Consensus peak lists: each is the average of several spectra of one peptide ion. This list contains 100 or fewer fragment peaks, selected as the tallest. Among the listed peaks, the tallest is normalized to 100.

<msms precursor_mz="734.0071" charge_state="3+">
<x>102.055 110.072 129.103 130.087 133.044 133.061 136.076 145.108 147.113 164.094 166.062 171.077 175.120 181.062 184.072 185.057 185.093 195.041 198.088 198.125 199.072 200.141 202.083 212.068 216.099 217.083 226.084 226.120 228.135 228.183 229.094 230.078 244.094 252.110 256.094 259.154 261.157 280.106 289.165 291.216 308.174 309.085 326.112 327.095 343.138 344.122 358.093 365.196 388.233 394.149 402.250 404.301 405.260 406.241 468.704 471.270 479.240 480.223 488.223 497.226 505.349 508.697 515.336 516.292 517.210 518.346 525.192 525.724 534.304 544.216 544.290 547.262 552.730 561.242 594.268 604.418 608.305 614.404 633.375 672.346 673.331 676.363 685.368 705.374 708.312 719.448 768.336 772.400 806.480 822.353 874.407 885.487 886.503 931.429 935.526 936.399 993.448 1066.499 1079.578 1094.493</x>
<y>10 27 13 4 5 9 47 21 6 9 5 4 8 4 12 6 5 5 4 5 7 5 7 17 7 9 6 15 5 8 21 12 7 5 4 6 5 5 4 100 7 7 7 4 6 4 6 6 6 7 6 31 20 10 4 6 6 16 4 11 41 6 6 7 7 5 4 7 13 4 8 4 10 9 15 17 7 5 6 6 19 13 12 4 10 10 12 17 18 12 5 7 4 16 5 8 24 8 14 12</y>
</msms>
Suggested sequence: [iTRAQ4plex]-TPQSNSDGYIPQC[Carbamidomethyl]SDDK[iTRAQ4plex]
Posterior probability: 99%
Modified residues: an iTRAQ 4-plex tag on the N-terminus, carbamidomethylation on C13 and an iTRAQ 4-plex tag on K17 | Elemental formula: C85[13C]6H142N24[15N]2O35S | Residues whose order the peaks leave open: T1-Q3, S4-N5, S6-D7, P11-Q12, S14-D15
What each peak is: {"133.044": "Imm-C(cam)", "136.076": "Imm-Y", "145.108": "tag ion", "291.216": "y1", "388.233": "y2-18", "406.241": "y2", "471.270": "b3", "488.223": "y7-18^2", "497.226": "y7^2", "608.305": "y4", "672.346": "b5", "768.336": "y5", "874.407": "b7", "931.429": "b8", "993.448": "y7", "1066.499": "a9", "1094.493": "b9"}

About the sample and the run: Organism of origin: Plasmodium falciparum. MS2 fragmentation method: HCD.